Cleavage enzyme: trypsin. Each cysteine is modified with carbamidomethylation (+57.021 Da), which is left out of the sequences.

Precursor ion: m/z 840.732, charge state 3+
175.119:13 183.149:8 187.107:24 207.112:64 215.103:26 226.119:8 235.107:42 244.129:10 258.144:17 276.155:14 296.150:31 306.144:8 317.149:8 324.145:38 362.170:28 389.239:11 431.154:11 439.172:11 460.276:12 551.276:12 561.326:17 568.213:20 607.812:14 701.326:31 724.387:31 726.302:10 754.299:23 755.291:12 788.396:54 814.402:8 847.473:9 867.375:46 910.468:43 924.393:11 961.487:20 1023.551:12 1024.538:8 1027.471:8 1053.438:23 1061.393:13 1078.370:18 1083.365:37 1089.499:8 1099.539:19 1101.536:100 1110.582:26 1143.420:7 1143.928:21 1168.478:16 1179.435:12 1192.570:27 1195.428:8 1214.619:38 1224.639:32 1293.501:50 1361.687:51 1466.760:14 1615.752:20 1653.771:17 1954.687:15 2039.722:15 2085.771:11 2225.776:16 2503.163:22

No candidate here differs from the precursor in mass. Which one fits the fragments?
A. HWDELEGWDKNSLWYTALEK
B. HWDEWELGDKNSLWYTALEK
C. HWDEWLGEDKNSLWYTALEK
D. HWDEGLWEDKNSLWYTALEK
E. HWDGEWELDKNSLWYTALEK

C

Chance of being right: 99%
Explained peaks: 258.144 (y2-H2O); 276.155 (y2); 296.150 (a2); 324.145 (b2); 389.239 (y3); 431.154 (WDE internal); 439.172 (b3); 460.276 (y4); 561.326 (y5); 568.213 (b4); 724.387 (y6); 726.302 (a5); 754.299 (b5); 867.375 (b6); 910.468 (y7); 924.393 (b7); 1023.551 (y8); 1053.438 (b8); 1110.582 (y9); 1168.478 (b9); 1224.639 (y10)